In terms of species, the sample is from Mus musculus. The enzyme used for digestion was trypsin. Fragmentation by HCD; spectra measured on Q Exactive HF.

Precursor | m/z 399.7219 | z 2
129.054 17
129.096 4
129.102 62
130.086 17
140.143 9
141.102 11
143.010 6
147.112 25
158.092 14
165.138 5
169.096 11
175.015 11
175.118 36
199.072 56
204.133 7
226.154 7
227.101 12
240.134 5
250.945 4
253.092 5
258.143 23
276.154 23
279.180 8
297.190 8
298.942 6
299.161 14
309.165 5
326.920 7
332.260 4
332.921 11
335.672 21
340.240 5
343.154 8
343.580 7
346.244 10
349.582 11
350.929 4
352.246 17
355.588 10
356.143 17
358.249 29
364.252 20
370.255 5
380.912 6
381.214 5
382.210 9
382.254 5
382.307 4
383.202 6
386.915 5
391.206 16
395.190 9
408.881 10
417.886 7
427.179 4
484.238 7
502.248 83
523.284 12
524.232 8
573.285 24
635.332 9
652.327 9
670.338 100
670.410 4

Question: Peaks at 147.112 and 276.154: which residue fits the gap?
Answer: Observed 129.042, residue mass 129.043, matched to glutamate (E).

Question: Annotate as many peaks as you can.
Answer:
ion	m/z
y1 +K	147.112
y2 +E	276.154
y4 +PE	502.248
y5 +A	573.285
y6 +P	670.338
y6^2+	335.672
b2 +KP	226.154
b3 +A	297.190
b5 +PE	523.284
b6 +E	652.327
y1-18	129.102
y1-17	130.086
y2-18	258.143
y4-18	484.238
b3-18	279.180
precursor-17^2+	391.206
int. PA-28	141.102
int. PA	169.096
int. PE	227.101
int. PEE	356.143
int. PAPE	395.190
int. APEE	427.179
int. PAPEE	524.232

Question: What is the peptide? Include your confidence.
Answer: KPAPEEK (98%)

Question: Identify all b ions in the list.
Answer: b2, b3, b5 and b6.

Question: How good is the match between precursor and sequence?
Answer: The deviation from the calculated m/z of 399.7214 is +1.2 ppm.